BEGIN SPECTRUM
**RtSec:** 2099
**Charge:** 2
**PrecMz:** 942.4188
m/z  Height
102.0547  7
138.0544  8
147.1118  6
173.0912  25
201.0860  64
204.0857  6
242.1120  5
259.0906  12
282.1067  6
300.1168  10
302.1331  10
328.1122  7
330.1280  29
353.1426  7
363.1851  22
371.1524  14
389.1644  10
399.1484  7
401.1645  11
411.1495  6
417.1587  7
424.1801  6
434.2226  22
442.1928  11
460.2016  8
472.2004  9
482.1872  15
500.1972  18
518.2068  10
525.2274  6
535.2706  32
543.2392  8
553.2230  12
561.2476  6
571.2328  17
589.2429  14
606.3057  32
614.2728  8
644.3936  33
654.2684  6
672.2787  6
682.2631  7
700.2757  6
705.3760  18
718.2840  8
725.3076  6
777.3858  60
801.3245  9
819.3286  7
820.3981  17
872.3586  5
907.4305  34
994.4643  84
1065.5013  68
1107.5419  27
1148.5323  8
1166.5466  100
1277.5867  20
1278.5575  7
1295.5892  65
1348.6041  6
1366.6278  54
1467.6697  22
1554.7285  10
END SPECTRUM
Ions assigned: 102.0547 is E immonium; 147.1118 is y1; 173.0912 is a2; 201.0860 is b2; 259.0906 is internal EE; 302.1331 is a3; 330.1280 is b3; 363.1851 is y3; 389.1644 is a4; 399.1484 is b4-H2O; 417.1587 is b4; 434.2226 is y4; 500.1972 is b5-H2O; 518.2068 is b5; 535.2706 is y5; 561.2476 is a6; 571.2328 is b6-H2O; 589.2429 is b6; 606.3057 is y6; 700.2757 is b7-H2O; 705.3760 is y7; 718.2840 is b7; 801.3245 is b8-H2O; 819.3286 is b8; 820.3981 is y8; 872.3586 is b9-H2O; 907.4305 is y9; 994.4643 is y10; 1065.5013 is y11; 1148.5323 is y12-H2O; 1166.5466 is y12; 1277.5867 is y13-H2O; 1278.5575 is y13-NH3; 1295.5892 is y13; 1348.6041 is y14-H2O; 1366.6278 is y14; 1467.6697 is y15
Match: AEESTAETASSDVATASEK
Confidence in the match: 0.99
Theoretical neutral mass: 1882.8280 Da
Intensity explained: 74%
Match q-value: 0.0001
Protein match: ATP-dependent zinc metalloprotease FtsH (ftsH, Q9KU86)
Residues: 629-647
Taxon: Vibrio cholerae
Precursor neutral mass: 1882.823 Da
Residues the ladder does not order: A1-E2, S17-E18

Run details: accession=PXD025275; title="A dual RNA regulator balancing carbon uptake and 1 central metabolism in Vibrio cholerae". Organism(s): Vibrio cholerae O1 biovar El Tor str. N16961. Anti-FLAG co-immunoprecipitation from mid-log LB cultures; SP3 cleanup, reduction, alkylation, trypsin digestion; nanoLC on Acclaim PepMap C18 (50 cm) coupled to Q Exactive Plus; Proteome Discoverer SequestHT search. Experimental condition: material: cell lysate immunoprecipitate; genotype: wild type with SPA-tagged vcdP over-expression plasmid; treatment: anti-FLAG pull-down; medium: LB; time: mid-log phase. The digestion used trypsin. Note that the data were acquired on Q Exactive Plus with HCD fragmentation.